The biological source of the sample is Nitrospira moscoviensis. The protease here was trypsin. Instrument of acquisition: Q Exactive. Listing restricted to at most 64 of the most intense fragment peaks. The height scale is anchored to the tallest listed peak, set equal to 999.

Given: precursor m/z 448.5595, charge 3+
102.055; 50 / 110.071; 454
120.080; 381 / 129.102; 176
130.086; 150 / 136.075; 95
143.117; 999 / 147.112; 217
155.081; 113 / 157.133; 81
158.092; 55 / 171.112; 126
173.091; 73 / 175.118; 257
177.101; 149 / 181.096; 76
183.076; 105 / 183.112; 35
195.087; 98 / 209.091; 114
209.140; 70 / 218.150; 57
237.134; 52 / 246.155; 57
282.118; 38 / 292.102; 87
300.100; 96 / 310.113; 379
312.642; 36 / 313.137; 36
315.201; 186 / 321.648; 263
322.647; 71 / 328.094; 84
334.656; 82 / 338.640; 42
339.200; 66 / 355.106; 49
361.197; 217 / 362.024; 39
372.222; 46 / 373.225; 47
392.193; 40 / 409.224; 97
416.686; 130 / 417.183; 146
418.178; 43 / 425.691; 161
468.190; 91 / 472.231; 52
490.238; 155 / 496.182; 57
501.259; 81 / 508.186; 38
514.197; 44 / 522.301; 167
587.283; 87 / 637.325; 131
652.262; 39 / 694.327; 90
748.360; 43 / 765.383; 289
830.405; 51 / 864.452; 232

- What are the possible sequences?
  GLDGHVQDLYAR
Assignment confidence: 0.99

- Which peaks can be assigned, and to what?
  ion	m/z
imm. H	110.07
imm. Y	136.08
a2	143.12
y1-NH3	158.09
b2	171.11
y1	175.12
y2	246.16
internal-DGH	310.11
y3-NH3	392.19
y8++	501.26
y4	522.30
y10++	587.28
y5	637.33
y6-NH3	748.36
y6	765.38
y7	864.45

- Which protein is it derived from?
  YhdP central domain-containing protein (NITMOv2_3250, A0A0K2GFA7), residues 734 to 745.

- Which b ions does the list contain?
  b2.